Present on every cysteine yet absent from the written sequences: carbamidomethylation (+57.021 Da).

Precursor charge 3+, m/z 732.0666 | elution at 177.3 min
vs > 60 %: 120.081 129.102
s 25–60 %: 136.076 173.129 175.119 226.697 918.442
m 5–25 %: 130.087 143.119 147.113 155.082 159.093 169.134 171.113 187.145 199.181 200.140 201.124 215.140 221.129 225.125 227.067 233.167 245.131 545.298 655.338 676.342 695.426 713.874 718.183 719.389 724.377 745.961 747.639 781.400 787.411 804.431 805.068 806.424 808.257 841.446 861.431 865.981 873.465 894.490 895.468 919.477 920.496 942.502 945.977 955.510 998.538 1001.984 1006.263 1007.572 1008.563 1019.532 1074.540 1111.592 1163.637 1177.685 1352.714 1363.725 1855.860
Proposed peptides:
  TLCVHLGLLLGVGGQMQELR (confident, 99%)
PTMs: only the fixed ones
Monoisotopic mass: 2193.1762 Da
Precursor error: +0.8 ppm
Matched intensity: 24%
Cleavages seen: 12 of 19
Protein match: H/ACA ribonucleoprotein complex subunit DKC1 (DKC1, O60832)
Residues: 228-247
Protein's organism: Homo sapiens
Order taken from the database: T1-L2, C3-L6, G14-Q15, Q17-L19
Peak identities: 175.119 y1+ | 187.145 a2+ | 215.140 b2+ | 545.298 y4+ | 676.342 y5+ | 724.377 b6+ | 781.400 b7+ | 861.431 y7+ | 894.490 b8+ | 918.442 y8+ | 1007.572 b9+ | 1074.540 y10+ | 1177.685 b11+

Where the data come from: The sample analysed here came from Homo sapiens. Sample conditions: strain: HEK293T; material: nuclear extract; extract: pull-down with biotinylated G4-containing core promoter DNA; treatment: TMPyP4; dose: 20 µM. For digestion, trypsin was used. Instrument: Orbitrap Exploris 480; fragmentation: HCD.